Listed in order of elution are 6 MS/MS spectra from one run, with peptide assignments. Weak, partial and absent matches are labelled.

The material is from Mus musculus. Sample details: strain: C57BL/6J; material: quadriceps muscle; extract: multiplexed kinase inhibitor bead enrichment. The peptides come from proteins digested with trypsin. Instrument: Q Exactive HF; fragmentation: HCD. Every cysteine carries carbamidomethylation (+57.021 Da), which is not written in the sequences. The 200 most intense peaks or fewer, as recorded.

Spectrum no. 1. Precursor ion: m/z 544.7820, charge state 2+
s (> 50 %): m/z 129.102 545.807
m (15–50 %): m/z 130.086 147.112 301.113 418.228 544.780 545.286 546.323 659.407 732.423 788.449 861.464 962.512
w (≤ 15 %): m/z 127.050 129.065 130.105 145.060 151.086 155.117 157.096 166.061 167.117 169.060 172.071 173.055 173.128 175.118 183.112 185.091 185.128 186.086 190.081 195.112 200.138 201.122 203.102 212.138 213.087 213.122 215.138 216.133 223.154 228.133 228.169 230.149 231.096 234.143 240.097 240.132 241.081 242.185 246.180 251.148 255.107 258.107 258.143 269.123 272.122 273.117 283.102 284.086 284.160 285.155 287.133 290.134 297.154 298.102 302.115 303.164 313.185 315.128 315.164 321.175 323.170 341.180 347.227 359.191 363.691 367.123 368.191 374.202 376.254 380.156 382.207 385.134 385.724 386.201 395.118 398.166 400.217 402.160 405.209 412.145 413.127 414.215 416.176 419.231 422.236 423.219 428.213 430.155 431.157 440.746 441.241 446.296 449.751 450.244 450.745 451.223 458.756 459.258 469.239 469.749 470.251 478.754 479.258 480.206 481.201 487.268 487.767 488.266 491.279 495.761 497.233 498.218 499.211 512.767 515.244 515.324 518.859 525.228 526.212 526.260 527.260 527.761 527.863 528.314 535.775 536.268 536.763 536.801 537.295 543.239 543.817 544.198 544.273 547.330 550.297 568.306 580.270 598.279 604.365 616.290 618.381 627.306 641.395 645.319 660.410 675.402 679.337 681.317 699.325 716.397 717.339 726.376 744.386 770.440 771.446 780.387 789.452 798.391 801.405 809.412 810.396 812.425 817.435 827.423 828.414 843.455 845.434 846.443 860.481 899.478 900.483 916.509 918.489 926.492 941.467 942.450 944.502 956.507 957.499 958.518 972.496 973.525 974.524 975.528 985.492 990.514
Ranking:
1. N(deam)GQEIKPSSK [high]
PTMs: deamidation on N1
Calculated monoisotopic mass: 1087.5510 Da
Bonds covered: 8 of 9
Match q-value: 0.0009
Precursor neutral mass: 1087.549 Da
Order not shown by the fragments: I5-K6
Identified fragments: {"129.102": "y1-H2O", "130.086": "y1-NH3", "130.105": "y1-H2O isotope", "145.060": "a2", "147.112": "y1", "173.055": "b2", "216.133": "y2-H2O", "234.143": "y2", "272.122": "int(PSS)", "273.117": "a3", "283.102": "b3-H2O", "284.086": "b3-NH3", "301.113": "b3", "302.115": "b3 isotope", "303.164": "y3-H2O", "313.185": "int(KPS)", "315.128": "int(GQE)", "321.175": "y3", "385.724": "y7-H2O²⁺", "400.217": "y4-H2O", "402.160": "a4", "412.145": "b4-H2O", "413.127": "b4-NH3", "418.228": "y4", "419.231": "y4 isotope", "428.213": "b8²⁺", "430.155": "b4", "431.157": "b4 isotope", "449.751": "y8-H2O²⁺", "450.244": "y8-NH3²⁺", "450.745": "y8-NH3²⁺ isotope", "458.756": "y8²⁺", "459.258": "y8²⁺ isotope", "478.754": "y9-NH3²⁺", "479.258": "y9-NH3²⁺ isotope", "487.268": "y9²⁺", "487.767": "y9²⁺ isotope", "488.266": "y9²⁺ 2nd isotope", "525.228": "b5-H2O", "526.212": "b5-NH3", "528.314": "y5-H2O", "535.775": "precursor-H2O²⁺", "536.268": "precursor-NH3²⁺", "544.780": "precursor²⁺", "545.286": "precursor²⁺ isotope", "641.395": "y6-H2O", "659.407": "y6", "660.410": "y6 isotope", "770.440": "y7-H2O", "771.446": "y7-H2O isotope", "788.449": "y7", "789.452": "y7 isotope", "899.478": "y8-NH3", "900.483": "y8-NH3 isotope", "916.509": "y8", "942.450": "b9", "956.507": "y9-NH3", "973.525": "y9"}

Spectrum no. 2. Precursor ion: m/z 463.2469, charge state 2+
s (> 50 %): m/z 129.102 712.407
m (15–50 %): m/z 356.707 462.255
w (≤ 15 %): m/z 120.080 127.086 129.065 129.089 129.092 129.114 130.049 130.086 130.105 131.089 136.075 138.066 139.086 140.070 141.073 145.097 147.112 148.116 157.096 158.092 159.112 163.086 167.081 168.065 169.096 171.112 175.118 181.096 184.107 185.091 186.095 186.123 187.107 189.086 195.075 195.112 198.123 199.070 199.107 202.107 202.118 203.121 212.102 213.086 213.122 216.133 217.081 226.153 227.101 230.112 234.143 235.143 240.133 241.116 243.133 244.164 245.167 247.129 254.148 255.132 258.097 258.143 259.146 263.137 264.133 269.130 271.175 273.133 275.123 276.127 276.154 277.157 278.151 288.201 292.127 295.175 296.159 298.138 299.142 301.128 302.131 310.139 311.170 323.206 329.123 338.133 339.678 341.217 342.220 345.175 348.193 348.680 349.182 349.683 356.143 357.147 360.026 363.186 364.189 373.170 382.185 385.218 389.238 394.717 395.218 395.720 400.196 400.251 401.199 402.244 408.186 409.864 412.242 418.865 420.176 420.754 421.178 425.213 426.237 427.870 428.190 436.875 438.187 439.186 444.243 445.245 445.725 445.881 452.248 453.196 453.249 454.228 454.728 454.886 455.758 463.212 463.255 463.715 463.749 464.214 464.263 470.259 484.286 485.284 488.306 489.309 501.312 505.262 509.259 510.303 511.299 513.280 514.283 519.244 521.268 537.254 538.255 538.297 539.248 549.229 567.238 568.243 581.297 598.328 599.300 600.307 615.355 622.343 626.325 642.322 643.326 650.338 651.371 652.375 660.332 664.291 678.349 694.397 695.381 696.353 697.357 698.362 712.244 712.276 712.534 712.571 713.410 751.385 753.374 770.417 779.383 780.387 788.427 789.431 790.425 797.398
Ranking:
1. HHYVIEK [fairly high]
PTMs: none
Calculated monoisotopic mass: 924.4818 Da
Bonds covered: 6 of 6
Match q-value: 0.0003
Precursor neutral mass: 924.479 Da
Order not shown by the fragments: none
Identified fragments: {"129.102": "y1-H2O", "130.086": "y1-NH3", "131.089": "y1-NH3 isotope", "136.075": "imm. Y", "147.112": "y1", "148.116": "y1 isotope", "247.129": "a2", "258.143": "y2-H2O", "259.146": "y2-H2O isotope", "269.130": "b4²⁺", "275.123": "b2", "276.127": "b2 isotope", "276.154": "y2", "277.157": "y2 isotope", "389.238": "y3", "394.717": "y6²⁺", "395.218": "y6²⁺ isotope", "395.720": "y6²⁺ 2nd isotope", "420.176": "b3-H2O", "421.178": "b3-H2O isotope", "438.187": "b3", "439.186": "b3 isotope", "488.306": "y4", "489.309": "y4 isotope", "509.259": "a4", "519.244": "b4-H2O", "537.254": "b4", "538.255": "b4 isotope", "622.343": "a5", "650.338": "b5", "651.371": "y5", "652.375": "y5 isotope", "751.385": "a6", "770.417": "y6-H2O", "779.383": "b6", "780.387": "b6 isotope", "788.427": "y6", "789.431": "y6 isotope"}

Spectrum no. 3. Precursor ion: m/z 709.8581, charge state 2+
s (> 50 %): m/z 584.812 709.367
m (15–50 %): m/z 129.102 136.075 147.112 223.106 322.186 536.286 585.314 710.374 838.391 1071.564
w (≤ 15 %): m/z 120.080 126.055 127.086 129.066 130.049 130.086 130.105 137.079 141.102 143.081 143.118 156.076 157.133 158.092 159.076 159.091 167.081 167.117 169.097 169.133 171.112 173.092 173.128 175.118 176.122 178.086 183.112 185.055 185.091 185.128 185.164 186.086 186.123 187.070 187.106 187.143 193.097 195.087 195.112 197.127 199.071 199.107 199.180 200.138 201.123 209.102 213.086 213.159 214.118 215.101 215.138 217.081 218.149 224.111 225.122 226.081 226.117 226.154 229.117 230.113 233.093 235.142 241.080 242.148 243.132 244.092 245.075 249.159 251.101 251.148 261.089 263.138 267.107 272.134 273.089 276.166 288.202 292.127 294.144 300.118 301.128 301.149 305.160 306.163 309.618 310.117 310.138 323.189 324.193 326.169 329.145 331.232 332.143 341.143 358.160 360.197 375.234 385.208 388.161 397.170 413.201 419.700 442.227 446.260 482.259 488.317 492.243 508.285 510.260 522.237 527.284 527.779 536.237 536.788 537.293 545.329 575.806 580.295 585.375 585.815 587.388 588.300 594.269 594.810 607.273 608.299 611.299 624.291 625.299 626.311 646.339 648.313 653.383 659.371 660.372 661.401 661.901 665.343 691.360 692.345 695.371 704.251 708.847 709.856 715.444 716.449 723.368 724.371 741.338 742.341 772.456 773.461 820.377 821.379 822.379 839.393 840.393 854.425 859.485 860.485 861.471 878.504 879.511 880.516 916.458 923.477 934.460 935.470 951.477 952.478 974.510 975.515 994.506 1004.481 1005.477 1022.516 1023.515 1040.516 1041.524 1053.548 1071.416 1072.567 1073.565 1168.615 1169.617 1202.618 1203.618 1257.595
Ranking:
1. SYPPDSINVDLAK [high]
PTMs: none
Calculated monoisotopic mass: 1417.7089 Da
Bonds covered: 11 of 12
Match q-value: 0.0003
Precursor neutral mass: 1417.702 Da
Order not shown by the fragments: S1-Y2
Identified fragments: {"129.102": "y1-H2O", "130.086": "y1-NH3", "130.105": "y1-H2O isotope", "136.075": "imm. Y", "137.079": "imm. Y isotope", "147.112": "y1", "157.133": "int(LA-CO)", "167.117": "int(PP-CO)", "185.091": "int(PD-CO)", "185.128": "int(LA)", "186.123": "int(NV-CO)", "187.106": "int(VD-CO)", "195.112": "int(PP)", "200.138": "y2-H2O", "201.123": "y2-NH3", "213.086": "int(PD)", "214.118": "int(NV)", "215.101": "int(VD)", "218.149": "y2", "223.106": "a2", "224.111": "a2 isotope", "229.117": "int(DL)", "233.093": "b2-H2O", "251.101": "b2", "300.118": "int(PDS)", "310.138": "int(PPD)", "329.145": "int(NVD)", "331.232": "y3", "397.170": "int(PPDS)", "413.201": "int(PDSI)", "442.227": "int(INVD)", "446.260": "y4", "527.284": "y10-H2O²⁺", "536.286": "y10²⁺", "536.788": "y10²⁺ isotope", "537.293": "y10²⁺ 2nd isotope", "545.329": "y5", "575.806": "y11-H2O²⁺", "584.812": "y11²⁺", "585.314": "y11²⁺ isotope", "585.815": "y11²⁺ 2nd isotope", "626.311": "int(PDSINV)", "659.371": "y6", "660.372": "y6 isotope", "709.856": "precursor²⁺", "772.456": "y7", "773.461": "y7 isotope", "859.485": "y8", "860.485": "y8 isotope", "974.510": "y9", "975.515": "y9 isotope", "1053.548": "y10-H2O", "1071.564": "y10", "1072.567": "y10 isotope", "1073.565": "y10 2nd isotope", "1168.615": "y11", "1169.617": "y11 isotope"}

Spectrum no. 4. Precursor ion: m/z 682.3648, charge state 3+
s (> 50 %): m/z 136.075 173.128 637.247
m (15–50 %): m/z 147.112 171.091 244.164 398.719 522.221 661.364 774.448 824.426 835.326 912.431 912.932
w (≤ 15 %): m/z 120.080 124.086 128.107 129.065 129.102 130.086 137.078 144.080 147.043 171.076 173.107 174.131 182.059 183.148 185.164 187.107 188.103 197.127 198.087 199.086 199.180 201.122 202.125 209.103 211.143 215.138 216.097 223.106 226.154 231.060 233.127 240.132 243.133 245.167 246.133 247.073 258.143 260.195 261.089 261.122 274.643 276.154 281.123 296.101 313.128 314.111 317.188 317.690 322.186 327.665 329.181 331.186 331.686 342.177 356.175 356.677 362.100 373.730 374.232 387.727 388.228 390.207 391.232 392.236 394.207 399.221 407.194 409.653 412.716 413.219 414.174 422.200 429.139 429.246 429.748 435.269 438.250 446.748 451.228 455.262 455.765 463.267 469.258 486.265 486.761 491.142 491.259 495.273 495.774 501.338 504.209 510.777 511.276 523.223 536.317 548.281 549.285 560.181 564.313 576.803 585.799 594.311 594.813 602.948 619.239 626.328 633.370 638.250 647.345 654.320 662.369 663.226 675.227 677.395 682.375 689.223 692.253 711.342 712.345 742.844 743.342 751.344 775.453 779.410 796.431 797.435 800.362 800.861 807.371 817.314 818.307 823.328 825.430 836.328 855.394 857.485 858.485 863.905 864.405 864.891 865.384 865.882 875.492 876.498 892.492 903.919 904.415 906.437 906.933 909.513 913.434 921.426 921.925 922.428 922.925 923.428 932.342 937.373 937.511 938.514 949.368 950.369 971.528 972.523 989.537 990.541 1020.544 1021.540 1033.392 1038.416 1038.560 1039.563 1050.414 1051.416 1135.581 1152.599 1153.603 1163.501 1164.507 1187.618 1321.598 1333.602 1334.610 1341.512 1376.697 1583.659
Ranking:
1. KPDPPPGLLTWIM(ox)SIDVK, carrying a sodium ion in place of a proton (+21.982 Da) at an undetermined site [very low]
Precursor neutral mass: 2044.073 Da
Identified fragments: {"129.102": "y1-H2O", "130.086": "y1-NH3", "147.112": "y1", "226.154": "b2", "327.665": "b6²⁺", "356.175": "b7²⁺", "356.677": "b7²⁺ isotope", "412.716": "b8²⁺", "413.219": "b8²⁺ isotope", "469.258": "b9²⁺", "510.777": "b10-H2O²⁺", "511.276": "b10-H2O²⁺ isotope", "626.328": "a6", "654.320": "b6", "711.342": "b7", "712.345": "b7 isotope", "796.431": "a8", "797.435": "a8 isotope", "824.426": "b8", "825.430": "b8 isotope", "909.513": "a9", "937.511": "b9", "938.514": "b9 isotope", "1020.544": "b10-H2O", "1021.540": "b10-H2O isotope", "1038.560": "b10", "1039.563": "b10 isotope"}

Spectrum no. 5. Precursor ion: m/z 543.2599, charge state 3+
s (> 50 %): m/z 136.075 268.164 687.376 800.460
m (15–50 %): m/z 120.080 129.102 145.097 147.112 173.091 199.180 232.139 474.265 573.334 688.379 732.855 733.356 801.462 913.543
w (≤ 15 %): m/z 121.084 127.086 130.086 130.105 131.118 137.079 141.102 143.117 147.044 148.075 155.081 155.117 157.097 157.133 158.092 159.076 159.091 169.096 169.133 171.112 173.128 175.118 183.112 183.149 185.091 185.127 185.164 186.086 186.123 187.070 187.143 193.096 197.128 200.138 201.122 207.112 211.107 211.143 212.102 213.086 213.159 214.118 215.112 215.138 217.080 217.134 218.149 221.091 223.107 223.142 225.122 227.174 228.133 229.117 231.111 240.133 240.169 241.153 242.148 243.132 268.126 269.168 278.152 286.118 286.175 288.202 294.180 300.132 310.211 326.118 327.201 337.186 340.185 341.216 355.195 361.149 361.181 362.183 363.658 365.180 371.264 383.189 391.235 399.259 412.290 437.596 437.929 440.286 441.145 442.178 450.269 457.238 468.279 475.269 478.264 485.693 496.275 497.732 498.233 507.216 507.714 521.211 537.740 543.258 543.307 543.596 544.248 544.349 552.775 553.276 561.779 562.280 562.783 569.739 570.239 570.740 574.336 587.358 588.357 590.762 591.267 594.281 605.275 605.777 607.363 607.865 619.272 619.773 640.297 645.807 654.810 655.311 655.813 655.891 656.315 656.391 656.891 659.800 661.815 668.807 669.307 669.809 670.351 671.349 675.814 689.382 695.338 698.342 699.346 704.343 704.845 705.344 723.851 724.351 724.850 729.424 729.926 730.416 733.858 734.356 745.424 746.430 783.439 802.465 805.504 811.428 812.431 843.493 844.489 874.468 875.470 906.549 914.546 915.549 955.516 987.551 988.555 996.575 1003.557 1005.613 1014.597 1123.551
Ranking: not identified
Precursor neutral mass: 1626.758 Da

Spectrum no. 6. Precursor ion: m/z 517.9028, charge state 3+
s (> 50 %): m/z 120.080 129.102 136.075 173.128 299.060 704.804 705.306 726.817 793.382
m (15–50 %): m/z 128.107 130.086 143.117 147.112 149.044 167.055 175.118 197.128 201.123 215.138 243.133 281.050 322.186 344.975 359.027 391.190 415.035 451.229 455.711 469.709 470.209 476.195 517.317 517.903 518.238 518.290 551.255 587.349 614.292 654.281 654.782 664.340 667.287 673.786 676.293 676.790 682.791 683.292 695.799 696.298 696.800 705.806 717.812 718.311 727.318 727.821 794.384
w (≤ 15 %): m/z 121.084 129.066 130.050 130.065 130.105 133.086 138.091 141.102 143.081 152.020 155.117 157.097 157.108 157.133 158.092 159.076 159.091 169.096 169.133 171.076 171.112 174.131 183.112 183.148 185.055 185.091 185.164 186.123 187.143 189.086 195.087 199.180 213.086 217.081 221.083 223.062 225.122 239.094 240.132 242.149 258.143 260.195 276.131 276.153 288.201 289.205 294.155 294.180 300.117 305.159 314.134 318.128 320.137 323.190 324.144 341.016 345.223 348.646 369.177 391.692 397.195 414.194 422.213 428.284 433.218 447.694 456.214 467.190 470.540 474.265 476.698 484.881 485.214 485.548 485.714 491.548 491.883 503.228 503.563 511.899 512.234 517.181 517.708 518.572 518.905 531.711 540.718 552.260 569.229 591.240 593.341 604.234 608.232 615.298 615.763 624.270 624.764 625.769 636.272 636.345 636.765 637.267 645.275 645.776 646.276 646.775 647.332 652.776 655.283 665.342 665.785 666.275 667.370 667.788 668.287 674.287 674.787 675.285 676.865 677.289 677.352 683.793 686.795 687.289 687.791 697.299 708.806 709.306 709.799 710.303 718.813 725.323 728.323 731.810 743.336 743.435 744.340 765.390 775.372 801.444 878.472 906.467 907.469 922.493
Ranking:
1. VTGLTEGLEYEFR with a calcium ion in place of two protons (+37.947 Da); the site is not settled [fairly high]
Precursor neutral mass: 1550.687 Da
Identified fragments: {"120.080": "imm. F", "121.084": "imm. F isotope", "136.075": "imm. Y", "157.108": "y1-H2O", "158.092": "y1-NH3", "173.128": "a2", "174.131": "a2 isotope", "175.118": "y1", "183.112": "b2-H2O", "201.123": "b2", "240.132": "b3-H2O", "258.143": "b3", "305.159": "y2-NH3", "322.186": "y2", "323.190": "y2 isotope", "433.218": "y3-H2O", "451.229": "y3", "484.881": "y12³⁺", "485.214": "y12³⁺ isotope", "485.548": "y12³⁺ 2nd isotope", "511.899": "precursor-H2O³⁺", "512.234": "precursor-H2O³⁺ isotope", "517.903": "precursor³⁺", "518.238": "precursor³⁺ isotope", "518.572": "precursor³⁺ 2nd isotope", "518.905": "precursor³⁺ 3rd isotope", "531.711": "y8-H2O²⁺", "540.718": "y8²⁺", "591.240": "y9²⁺", "614.292": "y4", "615.298": "y4 isotope", "667.287": "y11-H2O²⁺", "667.788": "y11-H2O²⁺ isotope", "668.287": "y11-H2O²⁺ 2nd isotope", "676.293": "y11²⁺", "676.790": "y11²⁺ isotope", "677.289": "y11²⁺ 2nd isotope", "717.812": "y12-H2O²⁺", "718.311": "y12-H2O²⁺ isotope", "718.813": "y12-H2O²⁺ 2nd isotope", "725.323": "y5-H2O", "726.817": "y12²⁺", "727.318": "y12²⁺ isotope", "727.821": "y12²⁺ 2nd isotope", "728.323": "y12²⁺ 3rd isotope", "743.336": "y5", "744.340": "y5 isotope"}